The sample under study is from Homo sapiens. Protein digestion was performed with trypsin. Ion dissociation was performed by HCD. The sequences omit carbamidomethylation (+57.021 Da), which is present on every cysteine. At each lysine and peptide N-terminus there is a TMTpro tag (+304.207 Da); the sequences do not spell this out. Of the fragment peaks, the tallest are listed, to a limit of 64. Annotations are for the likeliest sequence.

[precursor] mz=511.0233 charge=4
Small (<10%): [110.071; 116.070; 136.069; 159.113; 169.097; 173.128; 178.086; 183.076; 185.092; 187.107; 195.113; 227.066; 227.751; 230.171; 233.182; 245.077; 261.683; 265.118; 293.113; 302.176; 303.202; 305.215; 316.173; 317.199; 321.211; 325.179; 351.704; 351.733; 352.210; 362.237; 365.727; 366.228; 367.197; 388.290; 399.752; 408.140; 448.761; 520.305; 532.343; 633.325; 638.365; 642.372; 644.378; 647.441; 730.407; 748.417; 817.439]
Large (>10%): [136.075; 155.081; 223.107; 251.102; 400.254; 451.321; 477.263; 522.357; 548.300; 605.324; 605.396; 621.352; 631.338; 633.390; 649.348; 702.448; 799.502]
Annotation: 136.075 immonium Y | 155.081 T[Dehydrated]A internal | 159.113 VS-CO internal | 169.097 VS-H2O internal | 187.107 VS internal | 195.113 PP internal | 223.107 SY-CO internal | 227.066 ED-H2O internal | 245.077 ED internal | 251.102 SY internal | 261.683 y2^2+ | 265.118 YE-CO internal | 293.113 YE internal | 303.202 y3^2+ | 305.215 intact tag | 362.237 b1 | 400.254 y5^2+ | 408.140 YED internal | 448.761 y6-H2O^2+ | 451.321 y1 | 477.263 b2 | 520.305 a3 | 522.357 y2 | 548.300 b3 | 605.396 y3 | 621.352 a4 | 631.338 b4-H2O | 649.348 b4 | 702.448 y4 | 730.407 b5-H2O | 748.417 b5 | 799.502 y5 | 817.439 b6-H2O
ID: GDATVSYEDPPT[Dehydrated]AK - 90%
Formula: C78[13C]14H143N17[15N]4O30; Monoisotopic mass: 2040.0661 Da; Error: -1.0 ppm; Share of listed intensity explained: 75%; Backbone bonds with an ion: 10 of 13; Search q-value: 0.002; Protein: RNA-binding protein EWS (EWSR1, Q01844); Neutral mass: 2040.064 Da; Residues whose order the peaks leave open: S6-D9